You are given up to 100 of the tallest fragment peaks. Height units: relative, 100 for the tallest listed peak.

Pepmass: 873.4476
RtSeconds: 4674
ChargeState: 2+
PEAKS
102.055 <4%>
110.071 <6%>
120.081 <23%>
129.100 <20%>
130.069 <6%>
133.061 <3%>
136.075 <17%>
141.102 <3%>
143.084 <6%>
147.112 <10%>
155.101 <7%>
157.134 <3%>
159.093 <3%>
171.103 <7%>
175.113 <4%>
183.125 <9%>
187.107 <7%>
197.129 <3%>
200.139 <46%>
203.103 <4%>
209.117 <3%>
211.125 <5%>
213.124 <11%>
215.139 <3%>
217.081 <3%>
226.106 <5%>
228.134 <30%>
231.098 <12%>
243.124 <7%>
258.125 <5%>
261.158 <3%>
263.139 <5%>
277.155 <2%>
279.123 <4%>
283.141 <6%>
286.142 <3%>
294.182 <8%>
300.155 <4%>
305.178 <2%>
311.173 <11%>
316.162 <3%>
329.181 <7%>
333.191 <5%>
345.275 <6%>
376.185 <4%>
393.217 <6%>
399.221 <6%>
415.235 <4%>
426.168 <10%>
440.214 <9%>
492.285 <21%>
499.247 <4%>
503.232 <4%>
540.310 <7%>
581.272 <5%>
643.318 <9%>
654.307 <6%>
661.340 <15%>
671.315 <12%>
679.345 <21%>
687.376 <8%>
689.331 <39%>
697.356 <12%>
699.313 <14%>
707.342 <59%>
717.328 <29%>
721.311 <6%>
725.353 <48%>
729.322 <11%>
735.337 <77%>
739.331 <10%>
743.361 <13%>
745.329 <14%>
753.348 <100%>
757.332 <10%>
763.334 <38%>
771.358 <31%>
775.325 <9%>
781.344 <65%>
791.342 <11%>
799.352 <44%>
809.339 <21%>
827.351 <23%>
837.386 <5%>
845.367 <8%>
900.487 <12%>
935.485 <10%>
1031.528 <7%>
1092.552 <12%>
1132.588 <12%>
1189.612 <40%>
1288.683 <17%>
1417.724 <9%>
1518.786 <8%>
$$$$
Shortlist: {"NITEVGTMNVFFVFK": 0.99}
Formula: C82H124N18O22S; Calculated mass: 1744.8858 Da; Error: -3.0 ppm; Explained intensity: 22%; Bonds covered: 11 of 14; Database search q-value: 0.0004; Observed mass: 1744.881 Da; Residues the ladder does not order: N1-I2, N9-V10, F12-V13
Peak identities:
m/z 147.112: y1
m/z 294.182: y2
m/z 540.310: y4
m/z 687.376: y5
m/z 900.487: y7
m/z 1031.528: y8
m/z 1132.588: y9
m/z 1189.612: y10
m/z 1288.683: y11
m/z 1417.724: y12
m/z 1518.786: y13
m/z 228.134: b2
m/z 329.181: b3
m/z 277.155: y2-17
m/z 311.173: b3-18
m/z 440.214: b4-18
m/z 697.356: b7-18
m/z 200.139: a2
m/z 286.142: int EVG
m/z 102.055: immonium E
m/z 120.081: immonium F

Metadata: Enzymatic digestion was performed using trypsin.